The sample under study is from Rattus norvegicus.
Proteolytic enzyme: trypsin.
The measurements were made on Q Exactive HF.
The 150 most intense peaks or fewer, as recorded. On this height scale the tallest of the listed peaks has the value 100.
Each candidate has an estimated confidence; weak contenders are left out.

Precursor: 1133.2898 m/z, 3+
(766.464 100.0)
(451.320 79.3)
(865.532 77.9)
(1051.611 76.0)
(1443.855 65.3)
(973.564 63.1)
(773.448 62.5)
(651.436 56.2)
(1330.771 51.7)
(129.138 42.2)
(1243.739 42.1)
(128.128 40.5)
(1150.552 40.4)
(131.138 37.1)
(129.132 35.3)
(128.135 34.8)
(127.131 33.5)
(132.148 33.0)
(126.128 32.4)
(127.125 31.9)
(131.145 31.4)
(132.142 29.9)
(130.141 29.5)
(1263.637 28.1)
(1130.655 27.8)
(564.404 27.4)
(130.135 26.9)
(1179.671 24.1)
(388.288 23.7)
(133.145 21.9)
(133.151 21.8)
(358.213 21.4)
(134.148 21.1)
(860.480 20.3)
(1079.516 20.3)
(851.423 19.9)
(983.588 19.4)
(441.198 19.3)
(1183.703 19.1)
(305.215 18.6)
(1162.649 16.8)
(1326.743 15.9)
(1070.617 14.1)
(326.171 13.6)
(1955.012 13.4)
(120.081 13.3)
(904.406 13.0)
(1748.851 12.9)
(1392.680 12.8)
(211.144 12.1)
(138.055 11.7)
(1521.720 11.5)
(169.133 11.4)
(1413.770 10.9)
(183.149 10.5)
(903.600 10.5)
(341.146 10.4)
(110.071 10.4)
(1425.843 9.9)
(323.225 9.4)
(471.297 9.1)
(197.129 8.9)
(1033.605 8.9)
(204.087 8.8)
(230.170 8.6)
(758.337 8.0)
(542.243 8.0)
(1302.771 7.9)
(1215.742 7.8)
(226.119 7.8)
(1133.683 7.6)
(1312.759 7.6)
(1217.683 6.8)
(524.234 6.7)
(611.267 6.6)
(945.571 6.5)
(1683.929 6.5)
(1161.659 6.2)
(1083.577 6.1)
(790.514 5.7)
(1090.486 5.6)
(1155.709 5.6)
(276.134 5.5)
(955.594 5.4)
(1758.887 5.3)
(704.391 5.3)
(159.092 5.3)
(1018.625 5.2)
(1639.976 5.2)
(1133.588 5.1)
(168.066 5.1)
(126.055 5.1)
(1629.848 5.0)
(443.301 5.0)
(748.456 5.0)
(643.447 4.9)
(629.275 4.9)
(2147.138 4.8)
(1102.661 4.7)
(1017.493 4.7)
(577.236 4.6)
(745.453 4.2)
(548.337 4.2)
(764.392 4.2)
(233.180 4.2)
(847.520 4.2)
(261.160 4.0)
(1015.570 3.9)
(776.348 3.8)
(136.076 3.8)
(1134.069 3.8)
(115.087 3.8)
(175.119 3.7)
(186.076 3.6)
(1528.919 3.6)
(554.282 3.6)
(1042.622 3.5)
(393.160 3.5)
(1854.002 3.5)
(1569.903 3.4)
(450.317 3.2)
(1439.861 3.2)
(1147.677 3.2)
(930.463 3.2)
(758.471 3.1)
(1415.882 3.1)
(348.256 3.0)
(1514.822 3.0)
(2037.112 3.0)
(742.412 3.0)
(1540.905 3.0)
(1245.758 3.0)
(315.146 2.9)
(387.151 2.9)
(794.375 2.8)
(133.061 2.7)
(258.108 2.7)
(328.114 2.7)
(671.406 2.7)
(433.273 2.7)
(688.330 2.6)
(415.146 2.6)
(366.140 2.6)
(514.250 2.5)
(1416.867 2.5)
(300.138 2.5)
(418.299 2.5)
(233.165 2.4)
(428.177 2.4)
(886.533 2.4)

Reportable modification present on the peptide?
Yes. Mods: a TMTpro tag on K6 and a TMTpro tag on K24.

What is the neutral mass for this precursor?
That works out to 3396.848 Da: (m/z − 1.00728) × 3.

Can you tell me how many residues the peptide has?
24 amino acid residues.

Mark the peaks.
y1 +K[+304.2071] (451.320), y2 +L (564.404), y3 +S (651.436), y4 +D (766.464), y5 +V (865.532), y5^2 (433.273), y6 +W (1051.611), y7 +Q (1179.671), y8 +F (1326.743), y9 +S (1413.770), y10 +T (1514.822), y11 +D (1629.848), y12 +E (1758.887), y14 +PV (1955.012), b6 (973.564), b7 +P (1070.617), b8 +I (1183.703), b9 +F (1330.771), b10 +L (1443.855), b11 +P (1540.905), b12 +V (1639.976), y4-18 (748.456), y5-18 (847.520), y6-18 (1033.605), y7-18 (1161.659), y7-17 (1162.649), b5-17 (524.234), b9-18 (1312.759), b10-18 (1425.843), a6 (945.571), a7 (1042.622), a8 (1155.709), a9 (1302.771), int PV-28 (169.133), int PI-28 (183.149), int PV (197.129), int PI (211.144), int PQ (226.119), int IF-28 (233.165), int IF (261.160), int FQ (276.134), int QW (315.146), int PVE (326.171), int PQD (341.146), int PIF (358.213), int SPQD (428.177), int PVED (441.198), int PIFL (471.297), int PVEDT (542.243), int DK[+304.2071] (548.337), int PVEDTS (629.275), int K[+304.2071]PI (643.447), int DK[+304.2071]PI (758.471), int PQDK[+304.2071] (773.448), int K[+304.2071]PIF (790.514), int PQDK[+304.2071]PI (983.588), imm F (120.081), imm W (159.092), tag ion (305.215), reporter ion (126.128), reporter ion (127.125), reporter ion (127.131), reporter ion (128.128), reporter ion (128.135), reporter ion (129.132), reporter ion (129.138), reporter ion (130.135), reporter ion (130.141), reporter ion (131.138), reporter ion (131.145), reporter ion (132.142), reporter ion (132.148), reporter ion (133.145), reporter ion (133.151), reporter ion (134.148)

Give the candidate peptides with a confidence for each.
LSPQDK[+304.2071]PIFLPVEDTSFQWVDSLK[+304.2071]
Match confidence: 99%

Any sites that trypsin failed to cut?
None present.